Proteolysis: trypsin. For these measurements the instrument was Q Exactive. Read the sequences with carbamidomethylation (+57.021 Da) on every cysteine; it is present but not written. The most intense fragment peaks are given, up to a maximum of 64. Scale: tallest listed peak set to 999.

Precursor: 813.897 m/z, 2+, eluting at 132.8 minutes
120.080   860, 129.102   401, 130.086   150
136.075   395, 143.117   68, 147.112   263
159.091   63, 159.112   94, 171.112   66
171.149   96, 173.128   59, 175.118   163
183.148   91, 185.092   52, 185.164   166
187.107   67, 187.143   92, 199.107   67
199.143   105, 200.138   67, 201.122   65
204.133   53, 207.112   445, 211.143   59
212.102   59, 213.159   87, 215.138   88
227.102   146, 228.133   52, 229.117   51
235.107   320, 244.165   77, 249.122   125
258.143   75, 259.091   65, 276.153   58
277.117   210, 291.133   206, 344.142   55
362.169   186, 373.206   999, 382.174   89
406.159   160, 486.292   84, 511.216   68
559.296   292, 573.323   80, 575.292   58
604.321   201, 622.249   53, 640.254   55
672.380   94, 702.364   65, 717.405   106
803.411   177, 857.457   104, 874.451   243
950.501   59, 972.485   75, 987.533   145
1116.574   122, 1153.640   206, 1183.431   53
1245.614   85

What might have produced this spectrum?
SFFEELATESIPEK, 0.99

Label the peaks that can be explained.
{"120.080": "F immonium", "129.102": "y(1)-H2O", "130.086": "y(1)-NH3", "147.112": "y(1)", "173.128": "int. SI-CO", "183.148": "int. IP-CO", "199.107": "int. PE-CO", "201.122": "int. SI", "207.112": "a(2)", "211.143": "int. IP", "227.102": "int. PE", "235.107": "b(2)", "249.122": "int. FE-CO", "258.143": "y(2)-H2O", "259.091": "int. EE", "276.153": "y(2)", "277.117": "int. FE", "373.206": "y(3)", "382.174": "b(3)", "406.159": "int. FEE", "486.292": "y(4)", "511.216": "b(4)", "573.323": "y(5)", "622.249": "b(5)-H2O", "640.254": "b(5)", "702.364": "y(6)", "803.411": "y(7)", "874.451": "y(8)", "987.533": "y(9)", "1116.574": "y(10)", "1245.614": "y(11)"}

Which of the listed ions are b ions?
b2, b3, b4 and b5.

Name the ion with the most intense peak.
Peak m/z 373.206 -> y(3): the last 3 residues (PEK), charge 1+.

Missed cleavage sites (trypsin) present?
Missed sites: 0.